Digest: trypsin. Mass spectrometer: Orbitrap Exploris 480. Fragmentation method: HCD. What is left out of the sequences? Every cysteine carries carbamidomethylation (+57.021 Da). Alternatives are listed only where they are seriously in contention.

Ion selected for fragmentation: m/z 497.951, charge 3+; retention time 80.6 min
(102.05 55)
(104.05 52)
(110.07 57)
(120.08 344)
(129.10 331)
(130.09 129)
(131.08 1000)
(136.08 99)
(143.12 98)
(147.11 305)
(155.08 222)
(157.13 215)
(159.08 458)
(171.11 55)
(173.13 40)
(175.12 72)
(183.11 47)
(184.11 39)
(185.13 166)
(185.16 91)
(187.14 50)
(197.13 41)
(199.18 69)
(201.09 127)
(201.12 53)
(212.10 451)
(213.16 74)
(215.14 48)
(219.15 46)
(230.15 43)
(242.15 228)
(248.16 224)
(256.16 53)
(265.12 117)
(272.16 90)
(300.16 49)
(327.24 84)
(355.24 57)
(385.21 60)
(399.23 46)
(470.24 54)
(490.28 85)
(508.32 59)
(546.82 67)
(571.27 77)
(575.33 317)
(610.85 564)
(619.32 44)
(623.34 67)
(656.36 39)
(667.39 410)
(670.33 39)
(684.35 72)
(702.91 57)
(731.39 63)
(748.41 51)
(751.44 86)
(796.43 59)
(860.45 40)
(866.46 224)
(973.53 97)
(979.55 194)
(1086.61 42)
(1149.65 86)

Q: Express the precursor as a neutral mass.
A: With 1.00728 as the proton mass, (m/z − 1.00728) × 3 = 1490.831 Da.

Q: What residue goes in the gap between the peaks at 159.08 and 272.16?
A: Between the peaks lies a gap of 113.08, matching leucine or isoleucine (L/I), for which the residue mass is 113.08.

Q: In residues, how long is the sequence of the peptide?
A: Residues: 14.

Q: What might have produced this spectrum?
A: SALAGLLDKDFITK, probability 0.99

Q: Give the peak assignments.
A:
131.08	a2
610.85	y11++
159.08	b2
667.39	y12++
120.08	Imm-F
129.10	y1-H2O
575.33	y10++
147.11	y1
242.15	int LAG
248.16	y2
866.46	y7
157.13	int AL-CO
979.55	y8
185.13	int AL
130.09	y1-NH3
143.12	int GL-CO
272.16	b3
1149.65	y10
751.44	y6
490.28	y8++
546.82	y9++
623.34	y5
702.91	y13++
171.11	int GL
256.16	int ALA
187.14	int IT-CO
215.14	int IT
399.23	int GLLD
230.15	y2-H2O
197.13	int IT-H2O